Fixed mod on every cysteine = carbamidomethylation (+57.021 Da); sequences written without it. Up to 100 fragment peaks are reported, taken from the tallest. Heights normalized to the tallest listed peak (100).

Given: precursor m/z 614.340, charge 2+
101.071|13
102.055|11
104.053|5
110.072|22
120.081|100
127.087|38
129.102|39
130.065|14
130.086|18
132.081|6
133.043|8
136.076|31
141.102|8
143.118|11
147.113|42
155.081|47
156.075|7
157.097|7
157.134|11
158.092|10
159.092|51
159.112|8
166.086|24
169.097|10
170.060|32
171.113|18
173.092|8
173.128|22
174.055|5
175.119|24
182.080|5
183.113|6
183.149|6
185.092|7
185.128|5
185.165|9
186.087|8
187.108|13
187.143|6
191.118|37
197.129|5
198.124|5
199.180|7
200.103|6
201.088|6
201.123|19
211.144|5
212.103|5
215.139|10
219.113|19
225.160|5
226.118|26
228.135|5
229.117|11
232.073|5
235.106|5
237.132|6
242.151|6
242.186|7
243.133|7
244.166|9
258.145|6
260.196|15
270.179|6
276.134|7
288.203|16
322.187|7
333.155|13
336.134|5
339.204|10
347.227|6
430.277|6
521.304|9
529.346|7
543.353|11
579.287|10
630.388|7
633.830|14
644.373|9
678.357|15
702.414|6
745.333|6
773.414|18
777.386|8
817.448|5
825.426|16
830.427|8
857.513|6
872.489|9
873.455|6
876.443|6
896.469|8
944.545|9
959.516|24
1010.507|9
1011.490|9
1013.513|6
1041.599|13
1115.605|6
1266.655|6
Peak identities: {"y1 +K": 147.113, "y2 +L": 260.196, "y3 +S": 347.227, "y5 +PV": 543.353, "y6 +S": 630.388, "y8 +NL": 857.513, "y9 +S": 944.545, "y10 +P": 1041.599, "y10^2+": 521.304, "y1-H2O": 129.102, "y1-NH3": 130.086, "y2-H2O": 242.186, "W immonium": 159.092}
What it could be:
#1 WPSNLSPVSLK (90%)
Molecular formula: C57H90N14O16; Matched intensity: 18%; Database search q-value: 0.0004; Precursor neutral mass: 1226.665 Da
Probable co-eluting peptide: GPAFGM(+15.99)PGVHVDGMDVLK (3+, m/z 614.97): b2 155.081, b3 226.118, y7 777.386, y9 1013.513, y12 1266.655

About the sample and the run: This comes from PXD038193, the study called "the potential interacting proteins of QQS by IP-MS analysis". Sample species: Arabidopsis thaliana. Experimental condition: material: anthers; time: flower stage 12-15; genotype: wild type; extract: anti-FLAG immunoprecipitation. Protease: trypsin. Precursors were fragmented using HCD; instrument: LTQ.